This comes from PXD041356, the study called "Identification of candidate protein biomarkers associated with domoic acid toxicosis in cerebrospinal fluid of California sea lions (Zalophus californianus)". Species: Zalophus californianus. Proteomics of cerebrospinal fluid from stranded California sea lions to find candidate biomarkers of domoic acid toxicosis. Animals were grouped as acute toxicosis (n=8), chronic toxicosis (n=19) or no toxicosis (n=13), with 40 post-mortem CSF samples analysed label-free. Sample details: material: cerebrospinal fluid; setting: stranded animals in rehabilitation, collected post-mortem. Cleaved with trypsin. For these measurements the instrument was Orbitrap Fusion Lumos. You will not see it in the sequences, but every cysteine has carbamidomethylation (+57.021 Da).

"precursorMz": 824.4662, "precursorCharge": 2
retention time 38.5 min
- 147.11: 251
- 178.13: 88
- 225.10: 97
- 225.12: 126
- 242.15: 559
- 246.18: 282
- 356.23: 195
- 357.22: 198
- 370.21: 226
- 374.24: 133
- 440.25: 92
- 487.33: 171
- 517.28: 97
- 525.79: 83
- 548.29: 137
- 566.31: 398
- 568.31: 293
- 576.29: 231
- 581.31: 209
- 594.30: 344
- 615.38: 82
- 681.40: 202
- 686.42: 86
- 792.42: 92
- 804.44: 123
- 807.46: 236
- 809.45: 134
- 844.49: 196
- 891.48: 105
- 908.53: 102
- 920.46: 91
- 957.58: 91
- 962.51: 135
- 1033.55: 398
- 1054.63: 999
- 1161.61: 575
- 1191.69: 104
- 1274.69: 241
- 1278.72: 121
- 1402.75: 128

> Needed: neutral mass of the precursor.
Evaluating 2 × (m/z − 1.00728) gives 1646.918 Da.

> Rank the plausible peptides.
LQQSHPLSAAQIQVK
Certainty: almost certain

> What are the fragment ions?
1054.63 y10, 1161.61 b11, 242.15 b2, 566.31 a5, 1033.55 b10, 594.30 b5, 568.31 internal-PLSAAQ, 246.18 y2, 147.11 y1, 1274.69 b12, 576.29 b5-H2O, 370.21 b3, 581.31 b11++, 357.22 y3-NH3, 844.49 y8, 356.23 y3-H2O, 487.33 y4, 962.51 b9, 374.24 y3, 1402.75 b13, 225.12 b2-NH3, 804.44 b7, 1278.72 y12, 891.48 b8, 1191.69 y11, 225.10 internal-SH, 517.28 b10++, 440.25 internal-PLSAA, 957.58 y9, 686.42 y6, 615.38 y5

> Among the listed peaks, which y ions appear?
y1, y2, y3, y4, y5, y6, y8, y9, y10, y11 and y12.

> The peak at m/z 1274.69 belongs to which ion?
The ion at m/z 1274.69 is b12, corresponding to the first 12 residues (LQQSHPLSAAQI), charge 1+.

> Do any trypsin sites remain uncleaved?
Count: 0.

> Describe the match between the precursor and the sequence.
The calculated m/z is 824.4625, so the error is +4.5 ppm.